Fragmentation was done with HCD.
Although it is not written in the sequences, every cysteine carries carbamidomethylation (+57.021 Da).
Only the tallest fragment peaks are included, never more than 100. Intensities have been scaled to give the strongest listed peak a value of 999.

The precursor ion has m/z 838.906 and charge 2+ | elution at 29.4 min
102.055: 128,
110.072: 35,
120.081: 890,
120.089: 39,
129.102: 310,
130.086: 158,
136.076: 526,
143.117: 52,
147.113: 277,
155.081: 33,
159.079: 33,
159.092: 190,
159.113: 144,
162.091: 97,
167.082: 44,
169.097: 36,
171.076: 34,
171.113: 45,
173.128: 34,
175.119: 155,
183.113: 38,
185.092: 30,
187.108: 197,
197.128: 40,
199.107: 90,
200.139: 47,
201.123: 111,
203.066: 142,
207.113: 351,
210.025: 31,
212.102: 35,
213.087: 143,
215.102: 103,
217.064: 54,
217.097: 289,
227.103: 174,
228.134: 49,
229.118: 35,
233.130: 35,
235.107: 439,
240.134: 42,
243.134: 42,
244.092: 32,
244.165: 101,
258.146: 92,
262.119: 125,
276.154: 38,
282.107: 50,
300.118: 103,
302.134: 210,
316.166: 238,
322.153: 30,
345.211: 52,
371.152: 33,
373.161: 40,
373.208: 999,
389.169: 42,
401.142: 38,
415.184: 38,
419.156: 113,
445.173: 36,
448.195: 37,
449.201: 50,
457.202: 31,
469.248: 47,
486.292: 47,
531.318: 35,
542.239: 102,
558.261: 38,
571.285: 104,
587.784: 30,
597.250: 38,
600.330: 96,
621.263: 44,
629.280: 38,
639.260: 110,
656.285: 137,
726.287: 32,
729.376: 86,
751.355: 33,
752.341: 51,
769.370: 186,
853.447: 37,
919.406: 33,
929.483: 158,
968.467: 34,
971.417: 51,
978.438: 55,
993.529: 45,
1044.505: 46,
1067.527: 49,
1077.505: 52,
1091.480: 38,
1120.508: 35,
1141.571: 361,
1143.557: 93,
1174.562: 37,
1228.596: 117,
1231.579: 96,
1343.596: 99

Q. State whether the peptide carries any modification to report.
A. No modification to report.

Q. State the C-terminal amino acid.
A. K, lysine.

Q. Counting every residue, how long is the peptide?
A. Length: 15 residues.

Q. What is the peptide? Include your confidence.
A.
* FSVDSPDSLENIPEK 99%

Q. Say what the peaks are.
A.
373.208,y3
120.081,imm F
235.107,b2
1141.571,y10
207.113,a2
129.102,y1-H2O
217.097,b2-H2O
147.113,y1
316.166,b3-H2O
302.134,int SVD
187.108,int SV
227.103,int PE
130.086,y1-NH3
929.483,y8
159.113,int SV-CO
213.087,int PD
203.066,int DS
656.285,int PDSLEN
102.055,imm E
1228.596,y11
201.123,int SL
571.285,y10++
215.102,int VD
300.118,int DSP
542.239,int PDSLE
600.330,y5
258.146,y2-H2O
199.107,int PE-CO
729.376,y6
282.107,int DSP-H2O
449.201,b4
228.134,int NI
200.139,int NI-CO
486.292,y4
1044.505,y9
167.082,int SP-H2O
243.134,int LE
276.154,y2
183.113,int SL-H2O
169.097,int SV-H2O
173.128,int SL-CO
244.092,int EN
185.092,int SP

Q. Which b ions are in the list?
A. b2 and b4.

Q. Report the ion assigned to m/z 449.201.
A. Ion: b4. m/z: 449.201. Corresponds to the first 4 residues (FSVD), charge 1+.

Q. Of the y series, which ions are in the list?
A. y1, y2, y3, y4, y5, y6, y8, y9, y10 and y11.